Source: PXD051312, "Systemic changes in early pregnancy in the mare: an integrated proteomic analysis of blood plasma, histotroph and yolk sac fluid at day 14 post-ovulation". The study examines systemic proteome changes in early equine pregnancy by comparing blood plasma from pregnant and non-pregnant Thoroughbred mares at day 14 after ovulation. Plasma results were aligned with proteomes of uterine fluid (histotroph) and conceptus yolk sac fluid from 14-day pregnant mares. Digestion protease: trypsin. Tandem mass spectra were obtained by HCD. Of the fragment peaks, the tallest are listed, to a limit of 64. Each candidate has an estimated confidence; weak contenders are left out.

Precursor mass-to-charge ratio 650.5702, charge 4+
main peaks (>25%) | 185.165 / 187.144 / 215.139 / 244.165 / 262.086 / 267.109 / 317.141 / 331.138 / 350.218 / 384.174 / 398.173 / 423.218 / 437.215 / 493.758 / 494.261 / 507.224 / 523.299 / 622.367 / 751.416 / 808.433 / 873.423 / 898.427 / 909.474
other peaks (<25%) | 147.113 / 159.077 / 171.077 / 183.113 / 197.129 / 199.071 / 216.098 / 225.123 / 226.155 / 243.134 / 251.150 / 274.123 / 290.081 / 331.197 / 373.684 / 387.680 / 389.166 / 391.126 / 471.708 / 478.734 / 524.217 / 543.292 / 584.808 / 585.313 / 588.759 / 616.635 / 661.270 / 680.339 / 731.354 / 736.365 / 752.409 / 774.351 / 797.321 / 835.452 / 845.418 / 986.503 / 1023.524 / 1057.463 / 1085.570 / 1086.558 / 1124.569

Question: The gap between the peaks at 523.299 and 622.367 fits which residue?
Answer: The gap comes to 99.068. The residue that fits is valine (V), residue mass 99.068.

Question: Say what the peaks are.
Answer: 808.433 = y7, 437.215 = b8(2+), 523.299 = y4, 622.367 = y5, 873.423 = b8, 185.165 = a2, 494.261 = b9(2+) M+1, 909.474 = y8, 751.416 = y6, 350.218 = b3, 493.758 = b9(2+), 262.086 = int. TC(+57.02), 267.109 = int. HE, 1124.569 = y10, 1023.524 = y9, 585.313 = b11-H2O(2+) M+1, 736.365 = b7, 584.808 = b11-H2O(2+), 147.113 = y1, 1085.570 = b10, 391.126 = int. TC(+57.02)E, 290.081 = int. C(+57.02)E, 986.503 = b9, 216.098 = int. TN, 543.292 = b10(2+), 159.077 = int. TG, 251.150 = int. LH

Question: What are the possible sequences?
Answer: VLHEAEGHIVTC(+57.02)ETNTGEVYRGK, probability 99%

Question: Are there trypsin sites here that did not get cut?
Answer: The chain stayed uncut after R21, which makes 1.